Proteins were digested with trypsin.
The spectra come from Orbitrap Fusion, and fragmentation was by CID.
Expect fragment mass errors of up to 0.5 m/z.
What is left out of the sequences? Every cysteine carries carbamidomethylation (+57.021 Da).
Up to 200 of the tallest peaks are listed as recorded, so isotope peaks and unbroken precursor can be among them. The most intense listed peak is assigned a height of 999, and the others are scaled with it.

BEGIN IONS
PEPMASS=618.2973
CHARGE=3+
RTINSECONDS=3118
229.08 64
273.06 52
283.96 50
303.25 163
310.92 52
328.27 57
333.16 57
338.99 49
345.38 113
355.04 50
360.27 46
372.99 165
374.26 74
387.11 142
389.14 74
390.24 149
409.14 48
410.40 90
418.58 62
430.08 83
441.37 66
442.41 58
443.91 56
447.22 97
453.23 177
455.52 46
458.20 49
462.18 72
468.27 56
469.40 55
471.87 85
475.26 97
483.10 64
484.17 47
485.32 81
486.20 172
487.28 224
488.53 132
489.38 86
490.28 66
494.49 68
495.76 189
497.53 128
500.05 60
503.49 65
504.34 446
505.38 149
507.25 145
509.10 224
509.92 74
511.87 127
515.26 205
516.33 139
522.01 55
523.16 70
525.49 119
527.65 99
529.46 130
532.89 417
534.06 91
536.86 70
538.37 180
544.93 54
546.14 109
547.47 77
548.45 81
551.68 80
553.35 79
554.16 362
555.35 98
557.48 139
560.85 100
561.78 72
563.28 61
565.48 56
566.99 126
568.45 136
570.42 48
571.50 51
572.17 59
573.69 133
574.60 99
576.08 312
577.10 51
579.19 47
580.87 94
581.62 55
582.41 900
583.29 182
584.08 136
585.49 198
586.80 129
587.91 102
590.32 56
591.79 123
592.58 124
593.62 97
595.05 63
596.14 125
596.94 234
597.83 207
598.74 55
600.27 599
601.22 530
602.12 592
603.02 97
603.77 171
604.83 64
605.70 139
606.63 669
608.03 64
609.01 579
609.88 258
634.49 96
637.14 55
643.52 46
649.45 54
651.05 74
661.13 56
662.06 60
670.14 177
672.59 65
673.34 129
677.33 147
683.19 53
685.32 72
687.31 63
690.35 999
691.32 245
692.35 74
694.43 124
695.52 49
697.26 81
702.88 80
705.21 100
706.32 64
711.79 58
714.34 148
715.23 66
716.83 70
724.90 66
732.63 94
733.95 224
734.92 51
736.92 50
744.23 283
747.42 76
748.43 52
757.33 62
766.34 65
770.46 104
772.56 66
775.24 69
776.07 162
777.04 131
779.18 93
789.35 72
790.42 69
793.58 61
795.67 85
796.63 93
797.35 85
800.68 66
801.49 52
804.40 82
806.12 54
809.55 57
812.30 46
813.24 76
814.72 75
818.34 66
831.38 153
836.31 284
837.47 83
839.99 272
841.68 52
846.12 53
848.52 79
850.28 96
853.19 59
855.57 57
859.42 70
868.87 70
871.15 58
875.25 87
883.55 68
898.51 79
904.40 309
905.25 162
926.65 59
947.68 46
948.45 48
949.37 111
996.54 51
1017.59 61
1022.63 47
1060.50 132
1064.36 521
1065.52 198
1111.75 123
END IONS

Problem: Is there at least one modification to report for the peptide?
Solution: Yes, the peptide bears oxidation on M1.

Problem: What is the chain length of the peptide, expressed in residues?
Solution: Residues: 17.

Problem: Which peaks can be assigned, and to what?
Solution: y3 +GAR (303.25), y4 +S (390.24), y5 +N (504.34), y7 +AD (690.35), y8 +V (789.35), y9 +D (904.40), b3 +M(ox)IQ (389.14), b7 (836.31), b8 +L (949.37), b8^2 (475.26), b9 +D (1064.36), b9^2 (532.89), b10^2 +V (582.41), b14^2 (776.07), b15^2 +G (804.40), b16^2 +A (839.99), y5-18 (486.20), b5-18 (600.27), b11-18^2 (609.01), y5 iso1 (505.38), y7 iso1 (691.32), b7 iso1 (837.47), y9 iso1 (905.25), b9 iso1 (1065.52)

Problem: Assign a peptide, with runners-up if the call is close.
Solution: M(ox)IQTQSMLDVADNSGAR, probability 0.99

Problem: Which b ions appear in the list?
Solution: b3, b7, b8, b9, b10, b14, b15 and b16.

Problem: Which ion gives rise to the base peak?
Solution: The identity of the m/z 690.35 peak is y7: the last 7 residues (ADNSGAR), charge 1+.

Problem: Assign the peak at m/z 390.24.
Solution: Peak at m/z 390.24, assigned y4: the last 4 residues (SGAR), charge 1+.

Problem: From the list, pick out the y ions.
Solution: y3, y4, y5, y7, y8 and y9.